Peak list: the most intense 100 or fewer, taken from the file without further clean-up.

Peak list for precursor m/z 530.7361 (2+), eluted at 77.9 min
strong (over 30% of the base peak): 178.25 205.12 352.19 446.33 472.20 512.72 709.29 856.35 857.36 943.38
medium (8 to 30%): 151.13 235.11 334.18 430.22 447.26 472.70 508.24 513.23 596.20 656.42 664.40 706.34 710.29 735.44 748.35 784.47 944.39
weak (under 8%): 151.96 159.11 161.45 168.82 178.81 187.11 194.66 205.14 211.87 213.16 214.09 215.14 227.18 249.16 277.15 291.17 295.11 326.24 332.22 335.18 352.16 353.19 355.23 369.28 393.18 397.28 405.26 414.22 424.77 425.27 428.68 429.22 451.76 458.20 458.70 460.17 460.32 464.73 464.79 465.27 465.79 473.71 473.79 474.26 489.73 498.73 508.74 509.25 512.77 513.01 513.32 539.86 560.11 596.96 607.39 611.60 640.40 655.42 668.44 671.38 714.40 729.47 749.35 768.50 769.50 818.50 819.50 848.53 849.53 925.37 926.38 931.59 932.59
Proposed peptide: FM[Oxidation]ADDIFSV, 0.99
Formula: C48H69N9O16S; Monoisotopic mass: 1059.4583 Da; Matched intensity: 41%; Backbone bonds with an ion: 5 of 8; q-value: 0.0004; From protein: Interleukin-21 receptor (IL21R, Q9HBE5); Position in protein: 88-96; Species: Homo sapiens
Fragment assignments:
  709.29 b6+
  856.35 b7+
  352.19 y3+
  857.36 b7+ iso1
  943.38 b8+
  205.12 y2+
  710.29 b6+ iso1
  944.39 b8+ iso1
  334.18 y3-H2O+
  748.35 y7-H2O+
  596.20 b5+
  447.26 y4-H2O+
  925.37 b8-H2O+
  465.27 y4+
  353.19 y3+ iso1
  926.38 b8-H2O+ iso1
  187.11 y2-H2O+
  295.11 b2+
  335.18 y3-H2O+ iso1
  749.35 y7-H2O+ iso1

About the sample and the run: This one is from Homo sapiens. No protease digestion was performed before the peptides were measured. The spectra were recorded with CID fragmentation.